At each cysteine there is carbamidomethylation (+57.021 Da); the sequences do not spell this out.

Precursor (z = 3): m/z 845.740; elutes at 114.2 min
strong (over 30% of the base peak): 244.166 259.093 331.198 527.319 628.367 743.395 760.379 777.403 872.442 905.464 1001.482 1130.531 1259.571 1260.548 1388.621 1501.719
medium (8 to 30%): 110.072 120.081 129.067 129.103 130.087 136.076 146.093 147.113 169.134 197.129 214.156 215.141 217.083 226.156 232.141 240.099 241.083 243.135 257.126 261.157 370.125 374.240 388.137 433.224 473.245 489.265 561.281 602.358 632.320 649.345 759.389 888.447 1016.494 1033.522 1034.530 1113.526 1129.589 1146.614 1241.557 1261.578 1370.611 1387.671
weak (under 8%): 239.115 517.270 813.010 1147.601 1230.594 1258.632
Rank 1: QLAHQAQQQLEEEEEDTPVSPK as its M+1 isotope
Reliability: 0.90
Mods: none | Calculated monoisotopic mass: 2533.1932 Da | Species: Homo sapiens | Measured neutral mass: 2534.198 Da (M+1 peak)
Explained peaks: y1 147.113 | y2 244.166 | y3 331.198 | y5 527.319 | y6 628.367 | y7 743.395 | y8 872.442 | y9 1001.482 | y10 1130.531 | y11 1259.571 | y12 1388.621 | y13 1501.719 | b6 649.345 | b7 777.403 | b8 905.464 | b9 1033.522 | b9 2+ 517.270 | b10 1146.614 | y1-H2O 129.103 | y1-NH3 130.087 | y2-H2O 226.156 | y11-H2O 1241.557 | y12-H2O 1370.611 | b4-NH3 433.224 | b5-NH3 561.281 | b6-NH3 632.320 | b7-H2O 759.389 | b7-NH3 760.379 | b8-NH3 888.447 | b9-NH3 1016.494 | b10-NH3 1129.589 | b11-NH3 1258.632 | b12-NH3 1387.671 | a2 214.156 | int(PV-CO) 169.134 | int(PV) 197.129 | int(LE-CO) 215.141 | int(DT) 217.083 | int(EE-H2O) 241.083 | int(LE) 243.135 | int(QQ) 257.126 | int(EE) 259.093 | int(EEE-H2O) 370.125 | int(EEE) 388.137 | imm. H 110.072 | b9 isotope 1034.530

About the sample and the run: Source species: Homo sapiens. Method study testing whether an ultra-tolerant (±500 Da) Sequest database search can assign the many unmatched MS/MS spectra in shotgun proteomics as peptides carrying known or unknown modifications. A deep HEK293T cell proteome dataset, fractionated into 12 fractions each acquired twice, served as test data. The sample: strain: HEK293T; material: cells; method: Q Exactive, data-dependent MS/MS. Digestion of the proteins employed trypsin. The spectra were recorded with HCD fragmentation.